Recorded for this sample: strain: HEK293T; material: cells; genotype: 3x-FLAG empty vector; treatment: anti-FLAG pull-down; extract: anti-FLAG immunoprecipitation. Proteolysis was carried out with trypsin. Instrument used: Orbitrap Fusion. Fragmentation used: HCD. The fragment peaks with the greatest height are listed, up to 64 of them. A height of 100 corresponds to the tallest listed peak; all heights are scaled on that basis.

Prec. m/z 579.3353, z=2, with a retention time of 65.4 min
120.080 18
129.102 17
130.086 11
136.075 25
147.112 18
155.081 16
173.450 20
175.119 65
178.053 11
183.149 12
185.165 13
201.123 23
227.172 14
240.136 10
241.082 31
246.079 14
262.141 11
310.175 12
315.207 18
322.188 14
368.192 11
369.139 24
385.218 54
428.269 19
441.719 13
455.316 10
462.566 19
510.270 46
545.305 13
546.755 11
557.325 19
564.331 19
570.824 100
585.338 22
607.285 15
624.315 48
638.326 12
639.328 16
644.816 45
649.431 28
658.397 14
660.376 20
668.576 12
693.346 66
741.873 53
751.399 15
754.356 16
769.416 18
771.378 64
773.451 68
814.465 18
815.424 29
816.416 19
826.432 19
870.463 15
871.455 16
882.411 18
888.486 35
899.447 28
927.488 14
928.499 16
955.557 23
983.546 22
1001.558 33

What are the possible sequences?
{"RIDISPSTLR": "99%"}

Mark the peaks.
175.119 y_1
368.192 b_3-NH3
385.218 b_3
570.824 p-NH3++
585.338 b_5
660.376 y_6
751.399 b_7-H2O
769.416 b_7
773.451 y_7
870.463 b_8
871.455 y_8-NH3
888.486 y_8
955.557 a_9
983.546 b_9
1001.558 y_9

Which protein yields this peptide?
Bcl-2-associated transcription factor 1 (BCLAF1, Q9NYF8), residues 654 to 663.

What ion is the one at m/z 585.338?
m/z 585.338 represents b_5, namely the first 5 residues (RIDIS), charge 1+.

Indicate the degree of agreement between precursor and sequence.
Theory gives m/z 579.3355; the error is then -0.3 ppm.